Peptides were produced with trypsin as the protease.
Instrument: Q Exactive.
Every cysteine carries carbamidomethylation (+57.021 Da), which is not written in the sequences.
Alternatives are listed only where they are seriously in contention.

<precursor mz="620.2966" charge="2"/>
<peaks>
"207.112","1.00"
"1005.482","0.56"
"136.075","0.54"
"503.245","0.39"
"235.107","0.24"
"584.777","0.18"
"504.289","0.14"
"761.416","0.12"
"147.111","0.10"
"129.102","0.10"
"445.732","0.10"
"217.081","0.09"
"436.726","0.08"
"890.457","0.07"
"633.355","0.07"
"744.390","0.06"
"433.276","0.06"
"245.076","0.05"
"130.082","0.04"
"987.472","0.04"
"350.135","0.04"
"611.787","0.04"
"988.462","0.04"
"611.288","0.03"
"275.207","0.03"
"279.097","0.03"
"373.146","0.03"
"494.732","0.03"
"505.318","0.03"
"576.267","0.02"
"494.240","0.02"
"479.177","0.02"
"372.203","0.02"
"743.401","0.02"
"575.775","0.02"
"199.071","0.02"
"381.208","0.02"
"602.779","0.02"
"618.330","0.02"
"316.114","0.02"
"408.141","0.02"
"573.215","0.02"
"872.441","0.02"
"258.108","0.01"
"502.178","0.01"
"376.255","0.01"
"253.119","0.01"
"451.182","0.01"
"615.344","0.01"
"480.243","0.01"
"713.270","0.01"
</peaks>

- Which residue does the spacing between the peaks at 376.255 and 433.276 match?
  Difference 57.021, in line with glycine (G) (residue mass 57.021).

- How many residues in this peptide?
  A total of 11 residues.

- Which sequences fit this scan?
  AYN[Deamidated]EQEAGTKK
Match confidence: secure
Could also be: -

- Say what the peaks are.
  147.111 y1 | 275.207 y2 | 376.255 y3 | 433.276 y4 | 633.355 y6 | 761.416 y7 | 381.208 y7++ | 890.457 y8 | 445.732 y8++ | 1005.482 y9 | 503.245 y9++ | 584.777 y10++ | 235.107 b2 | 350.135 b3 | 479.177 b4 | 129.102 y1-H2O | 615.344 y6-H2O | 743.401 y7-H2O | 744.390 y7-NH3 | 372.203 y7-H2O++ | 872.441 y8-H2O | 436.726 y8-H2O++ | 987.472 y9-H2O | 988.462 y9-NH3 | 494.240 y9-H2O++ | 494.732 y9-NH3++ | 575.775 y10-H2O++ | 576.267 y10-NH3++ | 207.112 a2 | 451.182 a4 | 611.288 parent-H2O++ | 611.787 parent-NH3++ | 217.081 int N[Deamidated]E-CO | 245.076 int N[Deamidated]E | 258.108 int EQ | 279.097 int YN[Deamidated] | 408.141 int YN[Deamidated]E | 502.178 int N[Deamidated]EQE | 136.075 imm. Y